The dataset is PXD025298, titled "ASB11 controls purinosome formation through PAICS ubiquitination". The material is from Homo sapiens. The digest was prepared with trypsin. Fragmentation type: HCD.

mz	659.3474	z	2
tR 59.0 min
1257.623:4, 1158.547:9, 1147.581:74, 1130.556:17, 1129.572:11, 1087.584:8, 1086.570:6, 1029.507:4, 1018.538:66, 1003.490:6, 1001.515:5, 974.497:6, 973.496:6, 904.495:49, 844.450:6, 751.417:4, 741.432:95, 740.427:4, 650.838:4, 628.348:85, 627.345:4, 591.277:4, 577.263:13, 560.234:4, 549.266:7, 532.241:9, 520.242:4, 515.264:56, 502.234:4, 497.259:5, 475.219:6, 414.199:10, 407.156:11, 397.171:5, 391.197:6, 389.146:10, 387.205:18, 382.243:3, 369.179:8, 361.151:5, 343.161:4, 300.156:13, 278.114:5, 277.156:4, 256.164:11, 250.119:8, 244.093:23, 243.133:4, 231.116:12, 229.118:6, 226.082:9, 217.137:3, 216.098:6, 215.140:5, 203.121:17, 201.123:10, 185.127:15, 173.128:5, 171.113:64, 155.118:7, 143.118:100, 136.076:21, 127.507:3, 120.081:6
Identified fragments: 185.13 y1, 256.16 y2, 387.21 y3, 515.26 y4, 628.35 y5, 741.43 y6, 904.50 y7, 1018.54 y8, 1147.58 y9, 171.11 b2, 300.16 b3, 414.20 b4, 577.26 b5, 497.26 y4-18, 1001.52 y8-17, 1129.57 y9-18, 1130.56 y9-17, 397.17 b4-17, 560.23 b5-17, 143.12 a2, 549.27 a5, 650.84 parent-17^2+, 201.12 int. VE-28, 216.10 int. EN-28, 226.08 int. EN-18, 229.12 int. VE, 244.09 int. EN, 250.12 int. NY-28, 277.16 int. YL, 278.11 int. NY, 343.16 int. VEN, 389.15 int. ENY-18, 391.20 int. NYL, 407.16 int. ENY, 520.24 int. ENYL, 136.08 immonium Y
Putative peptide: AVENYLIQMAR(+10)
Confidence in the match: 0.99
Modifications: a heavy SILAC label on R11; Molecular formula: C51[13C]6H94N12[15N]4O17S; Theoretical neutral mass: 1316.6786 Da; Share of listed intensity explained: 83%; Backbone bonds with an ion: 9 of 10; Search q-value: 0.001; From protein: Programmed cell death protein 5 (PDCD5, O14737); Residues: 69-79; Organism: Homo sapiens; Order not fixed by the main ion series: A1-V2